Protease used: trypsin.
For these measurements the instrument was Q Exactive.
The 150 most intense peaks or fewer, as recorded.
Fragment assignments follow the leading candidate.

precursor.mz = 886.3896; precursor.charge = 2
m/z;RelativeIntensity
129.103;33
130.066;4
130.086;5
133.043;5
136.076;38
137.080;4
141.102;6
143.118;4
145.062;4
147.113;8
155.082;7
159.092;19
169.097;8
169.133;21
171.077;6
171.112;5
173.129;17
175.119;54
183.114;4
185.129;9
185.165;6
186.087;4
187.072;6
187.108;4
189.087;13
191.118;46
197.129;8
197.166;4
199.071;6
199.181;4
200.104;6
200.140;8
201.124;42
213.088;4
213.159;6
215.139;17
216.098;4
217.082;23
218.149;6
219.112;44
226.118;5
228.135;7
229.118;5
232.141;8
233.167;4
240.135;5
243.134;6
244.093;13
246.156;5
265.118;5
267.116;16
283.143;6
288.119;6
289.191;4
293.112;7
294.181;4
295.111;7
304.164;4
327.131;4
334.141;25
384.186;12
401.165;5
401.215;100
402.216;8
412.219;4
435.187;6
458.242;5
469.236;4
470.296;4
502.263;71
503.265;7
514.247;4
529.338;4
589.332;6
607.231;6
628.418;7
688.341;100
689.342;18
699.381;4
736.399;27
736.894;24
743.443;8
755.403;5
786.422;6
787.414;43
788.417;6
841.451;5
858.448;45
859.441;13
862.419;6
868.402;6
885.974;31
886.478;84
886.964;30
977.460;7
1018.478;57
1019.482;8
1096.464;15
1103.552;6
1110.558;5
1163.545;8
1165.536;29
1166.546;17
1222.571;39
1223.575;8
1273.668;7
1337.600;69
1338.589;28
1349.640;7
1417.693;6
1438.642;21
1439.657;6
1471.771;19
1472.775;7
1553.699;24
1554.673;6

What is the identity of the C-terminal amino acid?
Arginine (R)

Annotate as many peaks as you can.
133.043 imm(C(cam)) | 143.118 internal AV-CO | 159.092 imm(W) | 171.112 internal AV | 175.119 y1 | 187.072 internal AD | 189.087 internal DT-CO | 191.118 a2 | 199.071 internal DT-H2O | 217.082 internal DT | 219.112 b2 | 288.119 internal ADT | 304.164 y2 | 334.141 b3 | 384.186 y3-NH3 | 401.215 y3 | 402.216 y3 isotope | 435.187 b4 | 458.242 internal AVWT | 502.263 y4 | 503.265 y4 isotope | 607.231 b6 | 688.341 y5 | 689.342 y5 isotope | 787.414 y6 | 788.417 y6 isotope | 858.448 y7 | 1018.478 y8 | 1019.482 y8 isotope | 1165.536 y9 | 1166.546 y9 isotope | 1222.571 y10 | 1223.575 y10 isotope | 1337.600 y11 | 1438.642 y12 | 1439.657 y12 isotope

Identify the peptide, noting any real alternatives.
FADTN[+0.9840]GFC[+57.0215]AVWTPER
Certainty: 0.99

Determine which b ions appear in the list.
b2, b3, b4 and b6.